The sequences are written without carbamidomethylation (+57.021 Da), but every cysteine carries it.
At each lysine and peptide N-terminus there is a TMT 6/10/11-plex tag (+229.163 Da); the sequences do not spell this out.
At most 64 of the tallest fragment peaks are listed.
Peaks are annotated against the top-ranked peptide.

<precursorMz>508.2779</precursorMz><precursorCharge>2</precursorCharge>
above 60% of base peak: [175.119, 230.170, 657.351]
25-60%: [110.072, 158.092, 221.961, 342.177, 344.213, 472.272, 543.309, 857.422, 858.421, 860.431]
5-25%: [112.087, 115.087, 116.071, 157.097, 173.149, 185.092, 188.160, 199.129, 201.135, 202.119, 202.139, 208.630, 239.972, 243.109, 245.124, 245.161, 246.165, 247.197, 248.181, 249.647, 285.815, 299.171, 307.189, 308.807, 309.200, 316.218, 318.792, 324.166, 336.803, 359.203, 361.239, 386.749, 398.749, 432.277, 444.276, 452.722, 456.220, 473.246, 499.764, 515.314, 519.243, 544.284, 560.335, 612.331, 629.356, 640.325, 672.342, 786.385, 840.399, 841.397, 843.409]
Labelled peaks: 112.087 is imm R-NH3 | 157.097 is int(PS-CO) | 158.092 is y1-NH3 | 175.119 is y1 | 185.092 is int(PS) | 230.170 is whole tag | 245.124 is y2-NH3 | 316.218 is a1 | 342.177 is y3-NH3 | 344.213 is b1 | 359.203 is y3 | 444.276 is a2 | 456.220 is y4-NH3 | 472.272 is b2 | 473.246 is y4 | 499.764 is p-NH3++ | 515.314 is a3 | 543.309 is b3 | 544.284 is y5 | 629.356 is a4 | 640.325 is b4-NH3 | 657.351 is b4 | 672.342 is y6
Peptide matches:
  NQANPSR 0.99
Modifications: only the fixed ones | Bonds covered: 5 of 6 | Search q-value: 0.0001 | Protein: Disintegrin and metalloproteinase domain-containing protein 9 (ADAM9, Q13443) | Observed mass: 1014.541 Da | Residues the ladder does not order: P5-S6

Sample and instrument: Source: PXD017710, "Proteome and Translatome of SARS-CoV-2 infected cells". The sample derives from Homo sapiens. Sample conditions: run type: fraction series; material: cells; fraction: 1. Digestion of the proteins employed trypsin. Note that the data were acquired on Q Exactive HF with HCD fragmentation.